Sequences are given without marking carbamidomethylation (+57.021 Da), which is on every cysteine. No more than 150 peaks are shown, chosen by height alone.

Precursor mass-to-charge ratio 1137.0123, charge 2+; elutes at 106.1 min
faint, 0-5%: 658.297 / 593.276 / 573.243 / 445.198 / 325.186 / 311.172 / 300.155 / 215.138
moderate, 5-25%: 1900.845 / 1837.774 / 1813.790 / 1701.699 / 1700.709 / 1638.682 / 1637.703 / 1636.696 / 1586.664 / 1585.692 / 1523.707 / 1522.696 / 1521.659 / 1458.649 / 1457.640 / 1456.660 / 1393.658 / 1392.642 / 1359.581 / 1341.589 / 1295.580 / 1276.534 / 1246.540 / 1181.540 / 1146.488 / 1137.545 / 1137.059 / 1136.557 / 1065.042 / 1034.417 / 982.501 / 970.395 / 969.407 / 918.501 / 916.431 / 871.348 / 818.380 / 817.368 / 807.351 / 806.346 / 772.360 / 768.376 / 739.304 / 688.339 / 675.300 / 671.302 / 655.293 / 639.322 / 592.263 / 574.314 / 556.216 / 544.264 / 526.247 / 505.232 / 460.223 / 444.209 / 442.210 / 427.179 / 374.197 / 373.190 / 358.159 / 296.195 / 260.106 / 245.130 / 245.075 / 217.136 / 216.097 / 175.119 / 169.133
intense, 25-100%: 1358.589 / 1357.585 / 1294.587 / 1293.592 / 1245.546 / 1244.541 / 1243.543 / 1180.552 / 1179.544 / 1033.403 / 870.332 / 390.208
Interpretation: LMQSLDEVNPIYMM[Oxidation]SDSGAR
Match probability: 0.98
Also possible: none
Modified residues: oxidation on M14
Formula: C94H153N25O34S3
Cleavages seen: 16 of 19
Protein match: DNA-directed RNA polymerase subunit beta' (rpoC, A0ABM5M3F4)
Protein's organism: Bacillus atrophaeus
Stretches of unproven order: L1-M2, S17-A19
Matched peaks: y(1) = 175.119 | y(4) = 390.208 | y(5) = 505.232 | y(6) = 592.263 | y(7) = 739.304 | y(8) = 870.332 | y(9) = 1033.403 | y(10) = 1146.488 | y(11) = 1243.543 | y(12) = 1357.585 | y(13) = 1456.660 | y(14) = 1585.692 | y(15) = 1700.709 | y(16) = 1813.790 | y(17) = 1900.845 | b(2) = 245.130 | b(3) = 373.190 | b(4) = 460.223 | b(6) = 688.339 | b(7) = 817.368 | b(8) = 916.431 | y(7)-CH4SO = 675.300 | y(8)-CH4SO = 806.346 | y(9)-CH4SO = 969.407 | y(11)-CH4SO = 1179.544 | y(12)-CH4SO = 1293.592 | b(4)-H2O = 442.210 | b(6)-NH3 = 671.302 | a(2) = 217.136 | internal QS = 216.097 | internal DE = 245.075 | internal MQ = 260.106 | internal VNP = 311.172 | internal NPI = 325.186 | internal LDE = 358.159 | internal QSLD = 444.209 | b(3) isotope = 374.197 | y(8)-CH4SO isotope = 807.351 | y(11)-CH4SO isotope = 1180.552 | y(11) isotope = 1244.541 | y(11) 2nd isotope = 1245.546 | y(11) 3rd isotope = 1246.540 | y(12)-CH4SO isotope = 1294.587 | y(12)-CH4SO 2nd isotope = 1295.580 | y(12) isotope = 1358.589 | y(12) 2nd isotope = 1359.581 | y(15) isotope = 1701.699

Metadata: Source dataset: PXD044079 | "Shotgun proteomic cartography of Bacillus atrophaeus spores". The biological source of the sample is Bacillus atrophaeus ATCC 9372. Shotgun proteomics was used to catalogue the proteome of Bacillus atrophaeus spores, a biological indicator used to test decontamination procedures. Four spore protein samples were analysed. The peptides come from proteins digested with trypsin. Measured on Q Exactive HF.